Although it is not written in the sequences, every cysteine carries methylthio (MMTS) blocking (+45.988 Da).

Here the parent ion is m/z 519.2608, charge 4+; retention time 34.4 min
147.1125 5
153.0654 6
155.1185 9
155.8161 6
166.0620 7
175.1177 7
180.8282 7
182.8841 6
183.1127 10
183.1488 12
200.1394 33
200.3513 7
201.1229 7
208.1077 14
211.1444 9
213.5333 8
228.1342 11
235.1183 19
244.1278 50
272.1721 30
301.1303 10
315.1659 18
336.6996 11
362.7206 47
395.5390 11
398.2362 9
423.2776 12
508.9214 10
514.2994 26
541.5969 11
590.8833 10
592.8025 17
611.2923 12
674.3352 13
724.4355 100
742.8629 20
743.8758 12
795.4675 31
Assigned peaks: 175.1177 y(1) +R, 272.1721 y(2) +P, 336.6996 y(5)²⁺ +RPF, 592.8025 y(9)²⁺, 395.5390 y(9)³⁺, 674.3352 y(10)²⁺ +Y, 742.8629 y(11)²⁺ +H, 228.1342 b(2) +NI, 200.1394 a(2)
First choice: NIQPHHYPHYDRPFPR
Conf.: 90%
Alternative assignments: none found
Formula: C96H132N30O23 | Calculated monoisotopic mass: 2073.0082 Da | Mass error: +2.9 ppm | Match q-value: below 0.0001 | Stretches of unproven order: N1-I2, Q3-H5, P8-D11, R12-F14
Probable second peptide in the scan: SGVAPLLEPR/2 at m/z 519.80, with 244.1278 b(3), 315.1659 b(4), 514.2994 y(4), 724.4355 y(6), 795.4675 y(7)

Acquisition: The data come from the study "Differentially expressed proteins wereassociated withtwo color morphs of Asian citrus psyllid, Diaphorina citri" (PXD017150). This one is from Diaphorina citri. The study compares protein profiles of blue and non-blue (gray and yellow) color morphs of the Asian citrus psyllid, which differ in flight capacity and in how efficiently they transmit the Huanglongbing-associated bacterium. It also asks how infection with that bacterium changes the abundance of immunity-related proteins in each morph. Enzyme used for proteolysis: trypsin. These spectra were measured on Q Exactive.